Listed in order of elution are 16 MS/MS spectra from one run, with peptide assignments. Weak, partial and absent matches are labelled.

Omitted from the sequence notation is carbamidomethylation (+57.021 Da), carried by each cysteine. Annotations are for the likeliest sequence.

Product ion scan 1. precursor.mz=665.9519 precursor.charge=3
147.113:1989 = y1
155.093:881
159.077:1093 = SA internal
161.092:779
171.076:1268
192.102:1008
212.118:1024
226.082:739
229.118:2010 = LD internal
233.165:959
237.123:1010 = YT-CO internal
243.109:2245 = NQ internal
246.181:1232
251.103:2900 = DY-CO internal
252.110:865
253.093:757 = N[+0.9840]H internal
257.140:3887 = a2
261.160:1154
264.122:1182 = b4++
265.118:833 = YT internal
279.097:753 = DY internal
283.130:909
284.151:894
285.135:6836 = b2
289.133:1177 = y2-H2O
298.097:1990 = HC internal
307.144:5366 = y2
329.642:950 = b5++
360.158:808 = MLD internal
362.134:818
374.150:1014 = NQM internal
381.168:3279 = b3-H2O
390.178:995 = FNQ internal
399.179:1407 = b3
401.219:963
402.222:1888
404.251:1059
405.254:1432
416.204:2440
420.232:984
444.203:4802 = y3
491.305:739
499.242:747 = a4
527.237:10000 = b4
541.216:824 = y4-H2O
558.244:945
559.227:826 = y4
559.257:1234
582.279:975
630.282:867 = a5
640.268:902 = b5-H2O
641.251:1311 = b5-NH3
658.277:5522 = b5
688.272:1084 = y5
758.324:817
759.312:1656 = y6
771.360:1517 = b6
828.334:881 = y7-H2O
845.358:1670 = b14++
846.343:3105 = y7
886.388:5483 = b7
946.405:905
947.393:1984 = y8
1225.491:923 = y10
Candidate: HFNQMLDYTSAEN[+0.9840]HCK
Chance of being right: 0.95
Intensity explained: 76%
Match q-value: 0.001

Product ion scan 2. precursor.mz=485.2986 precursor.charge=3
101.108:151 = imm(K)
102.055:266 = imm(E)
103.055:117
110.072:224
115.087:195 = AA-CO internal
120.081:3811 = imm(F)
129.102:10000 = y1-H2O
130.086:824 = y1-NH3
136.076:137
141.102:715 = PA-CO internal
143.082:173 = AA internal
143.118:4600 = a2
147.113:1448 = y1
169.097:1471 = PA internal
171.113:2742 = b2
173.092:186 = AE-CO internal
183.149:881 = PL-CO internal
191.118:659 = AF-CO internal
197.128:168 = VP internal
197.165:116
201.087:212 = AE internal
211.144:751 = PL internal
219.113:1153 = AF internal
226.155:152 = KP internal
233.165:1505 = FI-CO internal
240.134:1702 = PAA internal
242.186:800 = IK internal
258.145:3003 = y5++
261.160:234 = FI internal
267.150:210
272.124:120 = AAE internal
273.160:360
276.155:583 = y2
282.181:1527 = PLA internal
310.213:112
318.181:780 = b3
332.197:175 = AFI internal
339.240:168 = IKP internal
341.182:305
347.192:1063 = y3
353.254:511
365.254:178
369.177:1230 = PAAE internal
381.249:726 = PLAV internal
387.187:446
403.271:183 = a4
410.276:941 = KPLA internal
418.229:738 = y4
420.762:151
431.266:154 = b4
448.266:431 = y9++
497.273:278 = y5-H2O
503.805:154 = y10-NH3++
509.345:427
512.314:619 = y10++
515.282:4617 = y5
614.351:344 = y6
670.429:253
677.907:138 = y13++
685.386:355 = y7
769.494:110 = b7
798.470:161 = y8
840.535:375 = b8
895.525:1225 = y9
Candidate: VAFIKPLAVPAAEK
Chance of being right: 0.99
Intensity explained: 94%
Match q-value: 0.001

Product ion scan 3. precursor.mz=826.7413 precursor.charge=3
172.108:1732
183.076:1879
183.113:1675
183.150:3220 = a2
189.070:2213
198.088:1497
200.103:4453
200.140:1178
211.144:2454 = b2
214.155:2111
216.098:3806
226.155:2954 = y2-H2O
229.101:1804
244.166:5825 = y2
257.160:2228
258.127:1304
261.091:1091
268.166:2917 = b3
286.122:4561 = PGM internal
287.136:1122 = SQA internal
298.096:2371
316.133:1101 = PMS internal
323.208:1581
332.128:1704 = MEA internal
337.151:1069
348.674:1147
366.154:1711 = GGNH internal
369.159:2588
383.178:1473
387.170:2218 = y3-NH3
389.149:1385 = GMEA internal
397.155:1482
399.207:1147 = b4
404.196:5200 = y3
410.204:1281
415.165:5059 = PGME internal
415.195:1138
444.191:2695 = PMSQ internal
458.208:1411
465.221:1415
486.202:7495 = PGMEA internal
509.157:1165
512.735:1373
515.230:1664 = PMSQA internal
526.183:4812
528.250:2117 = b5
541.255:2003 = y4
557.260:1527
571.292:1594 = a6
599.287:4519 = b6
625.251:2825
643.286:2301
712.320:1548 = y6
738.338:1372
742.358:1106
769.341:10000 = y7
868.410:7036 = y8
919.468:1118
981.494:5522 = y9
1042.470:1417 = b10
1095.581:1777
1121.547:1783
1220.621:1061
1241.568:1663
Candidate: IPGMEAPMSQAQ[+0.9840]VRLVGGNHCPK
Chance of being right: 0.60
Next best: IPGMEAPMSQAQVRLVGGNHCPK isolated at M+1 [0.15]; IPGMEAPMSQ[+0.9840]AQVRLVGGNHCPK [0.15]
Either deamidation, or the instrument picked a heavier isotope.

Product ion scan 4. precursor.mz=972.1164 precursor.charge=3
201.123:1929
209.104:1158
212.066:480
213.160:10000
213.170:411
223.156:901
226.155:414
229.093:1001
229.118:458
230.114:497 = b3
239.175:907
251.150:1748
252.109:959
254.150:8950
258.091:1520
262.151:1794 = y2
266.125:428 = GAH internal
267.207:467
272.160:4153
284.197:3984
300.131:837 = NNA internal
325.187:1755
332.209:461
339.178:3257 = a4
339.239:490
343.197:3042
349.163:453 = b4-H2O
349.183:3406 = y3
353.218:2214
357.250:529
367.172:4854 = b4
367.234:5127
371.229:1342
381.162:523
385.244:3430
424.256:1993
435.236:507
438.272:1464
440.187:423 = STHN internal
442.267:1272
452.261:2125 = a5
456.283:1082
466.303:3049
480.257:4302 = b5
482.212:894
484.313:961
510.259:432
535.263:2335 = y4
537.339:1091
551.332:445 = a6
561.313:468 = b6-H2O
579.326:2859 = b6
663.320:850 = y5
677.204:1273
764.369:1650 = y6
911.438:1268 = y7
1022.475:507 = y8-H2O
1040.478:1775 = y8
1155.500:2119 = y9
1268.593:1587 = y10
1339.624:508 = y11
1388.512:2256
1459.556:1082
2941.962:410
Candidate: TGAHLVSTHNAEENNALDEFTQWSSR
Chance of being right: 0.99
Intensity explained: 34%
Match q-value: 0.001

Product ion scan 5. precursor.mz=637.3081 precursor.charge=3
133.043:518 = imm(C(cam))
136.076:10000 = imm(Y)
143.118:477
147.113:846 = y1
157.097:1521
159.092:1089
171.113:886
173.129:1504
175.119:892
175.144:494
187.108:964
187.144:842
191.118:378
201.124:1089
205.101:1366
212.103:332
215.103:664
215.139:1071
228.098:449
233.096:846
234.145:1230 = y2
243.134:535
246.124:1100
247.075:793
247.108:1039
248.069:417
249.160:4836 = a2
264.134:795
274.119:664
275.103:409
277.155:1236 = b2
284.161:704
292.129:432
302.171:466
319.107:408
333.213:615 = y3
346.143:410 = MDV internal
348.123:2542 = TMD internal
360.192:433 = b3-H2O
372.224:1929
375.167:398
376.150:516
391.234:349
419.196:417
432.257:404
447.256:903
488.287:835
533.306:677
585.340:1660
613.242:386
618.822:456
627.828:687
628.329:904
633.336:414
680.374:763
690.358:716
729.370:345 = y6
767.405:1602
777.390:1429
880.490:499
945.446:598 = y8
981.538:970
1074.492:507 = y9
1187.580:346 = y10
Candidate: YLTMDVLETDCHVVSK
Chance of being right: 0.95
Intensity explained: 38%
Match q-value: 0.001

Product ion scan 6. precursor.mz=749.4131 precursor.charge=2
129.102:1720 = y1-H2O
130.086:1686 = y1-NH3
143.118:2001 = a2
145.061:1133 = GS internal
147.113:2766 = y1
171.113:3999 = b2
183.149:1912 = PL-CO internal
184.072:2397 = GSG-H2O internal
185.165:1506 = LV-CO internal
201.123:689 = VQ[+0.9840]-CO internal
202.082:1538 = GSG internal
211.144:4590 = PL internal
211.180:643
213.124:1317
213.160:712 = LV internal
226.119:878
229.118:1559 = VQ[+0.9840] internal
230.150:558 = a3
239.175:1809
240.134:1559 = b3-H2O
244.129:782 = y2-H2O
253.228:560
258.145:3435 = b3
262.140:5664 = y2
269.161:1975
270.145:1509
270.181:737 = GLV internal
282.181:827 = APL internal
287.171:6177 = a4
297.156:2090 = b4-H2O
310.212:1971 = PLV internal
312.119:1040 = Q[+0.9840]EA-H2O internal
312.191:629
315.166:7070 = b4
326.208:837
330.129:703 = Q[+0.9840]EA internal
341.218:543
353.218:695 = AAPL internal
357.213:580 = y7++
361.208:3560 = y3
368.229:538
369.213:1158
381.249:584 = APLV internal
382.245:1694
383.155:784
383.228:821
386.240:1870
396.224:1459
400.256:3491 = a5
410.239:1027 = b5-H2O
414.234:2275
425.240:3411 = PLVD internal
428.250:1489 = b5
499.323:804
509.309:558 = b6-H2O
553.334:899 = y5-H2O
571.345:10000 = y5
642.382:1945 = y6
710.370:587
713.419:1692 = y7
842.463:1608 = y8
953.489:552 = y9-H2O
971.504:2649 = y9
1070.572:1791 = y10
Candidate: IGSGLVQ[+0.9840]EAAPLVDK
Chance of being right: 0.99
Intensity explained: 81%
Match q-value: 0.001

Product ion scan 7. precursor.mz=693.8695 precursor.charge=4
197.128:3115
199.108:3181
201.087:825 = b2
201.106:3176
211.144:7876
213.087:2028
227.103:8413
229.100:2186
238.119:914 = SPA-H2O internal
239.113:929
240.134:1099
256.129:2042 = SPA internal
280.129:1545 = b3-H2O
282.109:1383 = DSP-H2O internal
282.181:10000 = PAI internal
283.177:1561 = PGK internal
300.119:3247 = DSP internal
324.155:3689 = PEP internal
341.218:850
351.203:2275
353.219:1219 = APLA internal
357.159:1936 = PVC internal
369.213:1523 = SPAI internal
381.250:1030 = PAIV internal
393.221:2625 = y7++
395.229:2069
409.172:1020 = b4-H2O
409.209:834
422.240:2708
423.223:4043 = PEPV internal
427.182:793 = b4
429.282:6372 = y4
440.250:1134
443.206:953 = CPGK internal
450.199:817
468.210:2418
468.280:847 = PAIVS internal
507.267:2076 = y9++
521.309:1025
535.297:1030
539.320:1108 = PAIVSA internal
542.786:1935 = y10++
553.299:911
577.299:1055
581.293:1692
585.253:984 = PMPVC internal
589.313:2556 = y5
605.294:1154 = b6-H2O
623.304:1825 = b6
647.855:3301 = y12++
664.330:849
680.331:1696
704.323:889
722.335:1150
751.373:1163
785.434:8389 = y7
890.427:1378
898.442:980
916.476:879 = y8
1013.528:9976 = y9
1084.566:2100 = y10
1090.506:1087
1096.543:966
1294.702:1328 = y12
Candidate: EAPEPVP[+15.9949]DSPAIVSAPLAPMPVCPGKK isolated at M+2
Chance of being right: 0.45
Next best: EAPEPVPDSP[+15.9949]AIVSAPLAPMPVCPGKK isolated at M+2 [0.45]
These differ only in where the modification sits.

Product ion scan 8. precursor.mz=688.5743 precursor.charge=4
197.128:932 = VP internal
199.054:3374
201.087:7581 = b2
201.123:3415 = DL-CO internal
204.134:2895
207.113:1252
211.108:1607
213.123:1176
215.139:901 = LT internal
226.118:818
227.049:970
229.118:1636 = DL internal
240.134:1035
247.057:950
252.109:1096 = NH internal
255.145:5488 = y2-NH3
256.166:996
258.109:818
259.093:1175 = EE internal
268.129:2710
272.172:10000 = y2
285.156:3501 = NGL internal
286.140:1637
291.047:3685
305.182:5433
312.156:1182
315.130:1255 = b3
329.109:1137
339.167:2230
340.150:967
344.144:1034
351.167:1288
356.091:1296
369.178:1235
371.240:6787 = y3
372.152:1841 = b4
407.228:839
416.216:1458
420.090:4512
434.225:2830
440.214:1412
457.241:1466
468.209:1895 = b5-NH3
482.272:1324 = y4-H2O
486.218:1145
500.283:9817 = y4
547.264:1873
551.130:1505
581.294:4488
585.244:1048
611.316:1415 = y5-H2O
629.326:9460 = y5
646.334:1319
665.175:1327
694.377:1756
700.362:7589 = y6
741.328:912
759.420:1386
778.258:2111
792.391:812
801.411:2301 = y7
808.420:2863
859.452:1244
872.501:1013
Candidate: AENGLESFTM[+15.9949]GVNHFADLTAEEVPR isolated at M+1
Chance of being right: 0.75
Next best: AEN[+0.9840]GLESFTM[+15.9949]GVNHFADLTAEEVPR [0.05]; AENGLESFTM[+15.9949]GVN[+0.9840]HFADLTAEEVPR [0.05]
Either deamidation, or the instrument picked a heavier isotope.

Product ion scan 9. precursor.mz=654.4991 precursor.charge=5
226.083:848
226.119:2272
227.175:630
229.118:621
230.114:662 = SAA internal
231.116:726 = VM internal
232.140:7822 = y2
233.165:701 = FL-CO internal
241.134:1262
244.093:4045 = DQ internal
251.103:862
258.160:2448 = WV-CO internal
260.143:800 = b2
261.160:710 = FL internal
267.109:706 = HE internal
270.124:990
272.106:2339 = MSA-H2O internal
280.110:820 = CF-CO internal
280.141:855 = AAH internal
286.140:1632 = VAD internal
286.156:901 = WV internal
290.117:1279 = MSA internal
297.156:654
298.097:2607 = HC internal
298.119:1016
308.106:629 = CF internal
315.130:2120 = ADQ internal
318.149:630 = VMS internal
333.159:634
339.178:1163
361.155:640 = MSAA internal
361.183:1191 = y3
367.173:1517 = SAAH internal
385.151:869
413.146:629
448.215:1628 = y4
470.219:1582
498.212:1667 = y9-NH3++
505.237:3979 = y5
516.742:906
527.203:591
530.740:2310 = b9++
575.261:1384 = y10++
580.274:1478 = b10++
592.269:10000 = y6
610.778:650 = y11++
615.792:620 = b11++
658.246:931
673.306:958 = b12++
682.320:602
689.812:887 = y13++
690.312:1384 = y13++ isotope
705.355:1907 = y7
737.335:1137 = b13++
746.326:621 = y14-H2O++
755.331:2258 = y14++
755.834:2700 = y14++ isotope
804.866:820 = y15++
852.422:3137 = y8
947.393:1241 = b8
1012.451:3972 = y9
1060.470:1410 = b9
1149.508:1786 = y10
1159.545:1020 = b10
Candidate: MKHECGGFLVADQWVMSAAHCFLSGSEGR isolated at M+1
Chance of being right: 0.99
Intensity explained: 83%
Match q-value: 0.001

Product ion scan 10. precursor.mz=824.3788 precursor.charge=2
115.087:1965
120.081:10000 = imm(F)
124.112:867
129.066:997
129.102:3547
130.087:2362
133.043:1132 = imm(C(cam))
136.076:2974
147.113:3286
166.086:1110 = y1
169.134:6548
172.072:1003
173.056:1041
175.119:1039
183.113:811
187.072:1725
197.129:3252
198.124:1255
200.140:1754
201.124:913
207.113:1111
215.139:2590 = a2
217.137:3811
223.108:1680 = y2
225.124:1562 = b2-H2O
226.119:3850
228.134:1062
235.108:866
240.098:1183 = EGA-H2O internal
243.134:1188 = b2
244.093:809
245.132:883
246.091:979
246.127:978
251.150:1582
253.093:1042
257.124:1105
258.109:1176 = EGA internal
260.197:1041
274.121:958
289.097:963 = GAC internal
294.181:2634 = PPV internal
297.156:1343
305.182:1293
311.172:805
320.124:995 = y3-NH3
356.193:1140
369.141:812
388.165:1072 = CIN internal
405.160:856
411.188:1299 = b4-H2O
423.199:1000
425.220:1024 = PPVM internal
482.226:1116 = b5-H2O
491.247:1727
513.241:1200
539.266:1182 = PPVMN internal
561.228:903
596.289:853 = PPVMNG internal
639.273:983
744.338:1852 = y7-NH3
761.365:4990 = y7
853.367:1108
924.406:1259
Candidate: EIEGACINPPVMNGF
Chance of being right: 0.75
Next best: another sequence or form [0.25]

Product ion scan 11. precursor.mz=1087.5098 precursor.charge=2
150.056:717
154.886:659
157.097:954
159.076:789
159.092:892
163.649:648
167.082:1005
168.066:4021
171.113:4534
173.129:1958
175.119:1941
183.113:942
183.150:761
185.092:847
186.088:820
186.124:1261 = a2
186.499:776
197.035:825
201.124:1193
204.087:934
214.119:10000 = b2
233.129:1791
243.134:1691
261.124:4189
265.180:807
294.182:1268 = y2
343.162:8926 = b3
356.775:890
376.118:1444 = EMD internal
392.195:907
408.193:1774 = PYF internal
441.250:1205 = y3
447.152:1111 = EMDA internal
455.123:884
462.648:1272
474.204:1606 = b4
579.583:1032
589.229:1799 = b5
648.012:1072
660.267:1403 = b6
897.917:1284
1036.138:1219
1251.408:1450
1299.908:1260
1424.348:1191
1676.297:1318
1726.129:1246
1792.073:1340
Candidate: [+43.0058]-GLEMDAVAVTEEGQPYFFK
Chance of being right: 0.40
Next best: another sequence or form [0.60]

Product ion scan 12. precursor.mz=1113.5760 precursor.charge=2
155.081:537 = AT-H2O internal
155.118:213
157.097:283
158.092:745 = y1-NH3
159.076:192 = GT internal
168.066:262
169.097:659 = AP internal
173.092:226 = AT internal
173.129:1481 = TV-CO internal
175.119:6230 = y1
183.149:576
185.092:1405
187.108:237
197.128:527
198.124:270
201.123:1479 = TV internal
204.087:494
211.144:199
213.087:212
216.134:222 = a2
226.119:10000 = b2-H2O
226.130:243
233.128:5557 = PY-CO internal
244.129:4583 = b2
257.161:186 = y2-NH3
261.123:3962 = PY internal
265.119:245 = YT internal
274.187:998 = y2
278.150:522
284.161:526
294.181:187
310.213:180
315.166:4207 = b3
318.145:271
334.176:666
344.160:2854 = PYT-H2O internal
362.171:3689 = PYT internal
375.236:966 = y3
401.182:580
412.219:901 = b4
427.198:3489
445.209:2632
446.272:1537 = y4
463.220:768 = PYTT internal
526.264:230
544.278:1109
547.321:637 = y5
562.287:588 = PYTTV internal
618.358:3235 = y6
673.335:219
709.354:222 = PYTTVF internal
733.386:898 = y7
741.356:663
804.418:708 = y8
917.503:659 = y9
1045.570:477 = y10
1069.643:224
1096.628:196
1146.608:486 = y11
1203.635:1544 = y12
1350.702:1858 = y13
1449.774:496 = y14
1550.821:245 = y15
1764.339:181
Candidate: [+43.0058]-SLAPYTTVFGTQLADATATVR
Chance of being right: 0.90
Intensity explained: 79%
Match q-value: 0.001

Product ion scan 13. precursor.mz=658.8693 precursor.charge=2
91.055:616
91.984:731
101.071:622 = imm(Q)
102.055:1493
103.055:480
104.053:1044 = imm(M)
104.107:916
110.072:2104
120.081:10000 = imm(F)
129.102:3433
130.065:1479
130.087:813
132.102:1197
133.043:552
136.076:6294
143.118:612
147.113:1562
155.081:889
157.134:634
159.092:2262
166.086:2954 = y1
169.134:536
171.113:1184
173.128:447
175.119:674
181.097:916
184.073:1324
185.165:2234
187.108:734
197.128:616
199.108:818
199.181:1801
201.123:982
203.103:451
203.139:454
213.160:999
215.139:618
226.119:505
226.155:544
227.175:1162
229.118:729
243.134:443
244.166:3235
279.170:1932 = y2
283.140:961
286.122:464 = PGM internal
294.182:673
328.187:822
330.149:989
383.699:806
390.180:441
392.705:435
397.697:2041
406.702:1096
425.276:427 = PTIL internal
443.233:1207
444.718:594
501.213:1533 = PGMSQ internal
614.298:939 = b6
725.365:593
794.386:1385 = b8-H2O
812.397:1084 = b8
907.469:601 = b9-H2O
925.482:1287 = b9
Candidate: IPGMSQPTILLF
Chance of being right: 0.90
Intensity explained: 29%
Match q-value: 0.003

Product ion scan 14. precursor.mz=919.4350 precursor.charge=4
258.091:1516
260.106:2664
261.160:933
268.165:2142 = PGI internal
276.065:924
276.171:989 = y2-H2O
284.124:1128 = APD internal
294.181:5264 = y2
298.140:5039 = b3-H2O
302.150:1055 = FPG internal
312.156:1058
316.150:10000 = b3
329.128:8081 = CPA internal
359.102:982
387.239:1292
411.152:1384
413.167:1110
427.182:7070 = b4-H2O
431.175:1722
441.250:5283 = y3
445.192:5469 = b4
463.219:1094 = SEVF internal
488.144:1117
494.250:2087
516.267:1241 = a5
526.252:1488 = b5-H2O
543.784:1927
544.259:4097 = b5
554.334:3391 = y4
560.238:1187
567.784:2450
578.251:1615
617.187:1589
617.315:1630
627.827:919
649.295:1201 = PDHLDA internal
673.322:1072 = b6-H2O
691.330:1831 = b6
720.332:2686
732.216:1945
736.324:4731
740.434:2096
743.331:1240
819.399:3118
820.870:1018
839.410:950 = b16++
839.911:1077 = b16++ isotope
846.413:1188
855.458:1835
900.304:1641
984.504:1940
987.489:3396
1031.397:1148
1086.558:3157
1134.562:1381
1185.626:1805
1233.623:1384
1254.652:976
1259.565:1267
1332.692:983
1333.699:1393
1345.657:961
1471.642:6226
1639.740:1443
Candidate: DISEVFPGIPDHLDAAVVCPAPDCEEDAVIFFK isolated at M+2
Chance of being right: 0.90
Intensity explained: 47%
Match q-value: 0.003

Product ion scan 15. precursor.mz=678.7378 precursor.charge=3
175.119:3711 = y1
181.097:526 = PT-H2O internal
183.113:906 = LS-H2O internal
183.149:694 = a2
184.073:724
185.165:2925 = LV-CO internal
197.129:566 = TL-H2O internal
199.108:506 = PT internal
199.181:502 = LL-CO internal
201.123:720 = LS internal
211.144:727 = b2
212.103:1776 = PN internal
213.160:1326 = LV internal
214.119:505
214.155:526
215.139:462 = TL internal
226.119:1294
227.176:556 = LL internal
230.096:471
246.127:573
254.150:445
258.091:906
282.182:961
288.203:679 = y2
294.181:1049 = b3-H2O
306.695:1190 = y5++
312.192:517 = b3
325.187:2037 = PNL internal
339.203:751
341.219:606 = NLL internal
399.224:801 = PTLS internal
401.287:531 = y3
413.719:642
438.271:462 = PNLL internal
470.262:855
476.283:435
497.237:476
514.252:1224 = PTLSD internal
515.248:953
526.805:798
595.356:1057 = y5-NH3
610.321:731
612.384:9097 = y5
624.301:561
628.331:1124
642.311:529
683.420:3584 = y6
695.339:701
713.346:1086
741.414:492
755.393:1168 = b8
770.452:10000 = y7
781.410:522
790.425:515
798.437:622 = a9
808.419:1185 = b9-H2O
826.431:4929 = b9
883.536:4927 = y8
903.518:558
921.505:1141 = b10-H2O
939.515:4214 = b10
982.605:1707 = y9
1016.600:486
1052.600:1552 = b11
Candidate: LPTLSDGAALLVLSAPNLLR
Chance of being right: 0.99
Intensity explained: 79%
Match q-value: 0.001

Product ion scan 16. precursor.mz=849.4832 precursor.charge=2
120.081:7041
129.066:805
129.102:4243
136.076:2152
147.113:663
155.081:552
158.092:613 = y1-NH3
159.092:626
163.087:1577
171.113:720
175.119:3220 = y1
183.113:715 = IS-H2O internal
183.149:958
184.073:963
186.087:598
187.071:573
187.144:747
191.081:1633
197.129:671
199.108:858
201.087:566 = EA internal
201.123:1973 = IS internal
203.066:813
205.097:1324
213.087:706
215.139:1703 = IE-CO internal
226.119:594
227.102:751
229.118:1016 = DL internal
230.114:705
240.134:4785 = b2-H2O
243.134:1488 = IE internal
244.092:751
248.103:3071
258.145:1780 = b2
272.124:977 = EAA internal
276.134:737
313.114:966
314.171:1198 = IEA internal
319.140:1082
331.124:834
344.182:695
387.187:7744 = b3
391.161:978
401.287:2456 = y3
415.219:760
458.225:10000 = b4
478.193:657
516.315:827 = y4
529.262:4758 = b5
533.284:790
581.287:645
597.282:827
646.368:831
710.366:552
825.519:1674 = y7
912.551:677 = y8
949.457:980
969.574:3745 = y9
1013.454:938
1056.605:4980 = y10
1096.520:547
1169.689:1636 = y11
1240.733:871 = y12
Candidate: [+43.0058]-TIEAAISGSPLVDLLR
Chance of being right: 0.90
Intensity explained: 56%
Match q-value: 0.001

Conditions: Experimental condition: organism: Vibrio anguillarum. The proteins underwent trypsin digestion. Run on Q Exactive, fragmented with HCD.